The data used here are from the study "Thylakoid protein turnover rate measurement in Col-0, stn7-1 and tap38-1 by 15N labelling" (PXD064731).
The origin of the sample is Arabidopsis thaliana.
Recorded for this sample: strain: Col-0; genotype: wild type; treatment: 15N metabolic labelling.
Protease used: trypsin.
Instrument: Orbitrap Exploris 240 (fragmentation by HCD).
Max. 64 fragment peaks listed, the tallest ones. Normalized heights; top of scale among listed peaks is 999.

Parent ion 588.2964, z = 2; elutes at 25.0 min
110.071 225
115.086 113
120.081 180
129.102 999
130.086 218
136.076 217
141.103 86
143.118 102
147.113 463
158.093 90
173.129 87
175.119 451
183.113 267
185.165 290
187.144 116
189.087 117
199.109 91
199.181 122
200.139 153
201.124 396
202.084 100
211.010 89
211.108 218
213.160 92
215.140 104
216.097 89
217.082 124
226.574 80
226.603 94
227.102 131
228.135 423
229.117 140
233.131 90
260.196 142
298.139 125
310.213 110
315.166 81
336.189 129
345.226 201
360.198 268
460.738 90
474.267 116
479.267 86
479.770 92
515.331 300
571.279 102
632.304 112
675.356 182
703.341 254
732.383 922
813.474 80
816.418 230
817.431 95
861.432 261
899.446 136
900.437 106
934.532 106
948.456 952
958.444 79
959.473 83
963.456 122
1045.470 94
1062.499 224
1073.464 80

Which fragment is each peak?
158.09 [y1-NH3], 175.12 [y1], 200.14 [a2], 211.11 [b2-NH3], 228.14 [b2], 298.14 [b3-NH3], 315.17 [b3], 345.23 [y3], 515.33 [y5], 675.36 [y6], 732.38 [y7], 861.43 [y8], 948.46 [y9], 1045.47 [y10-NH3], 1062.50 [y10]

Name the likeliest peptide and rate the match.
LNSEGC[Carbamidomethyl]GLGIR
Confidence: confident, 99%
Could also be: nothing close
Likely co-fragmented peptide: VIM[Oxidation]LAQEEAR, charge 2, m/z 588.31; its peaks: 213.16 [b2], 360.20 [b3], 632.30 [y5], 703.34 [y6], 816.42 [y7], 963.46 [y8]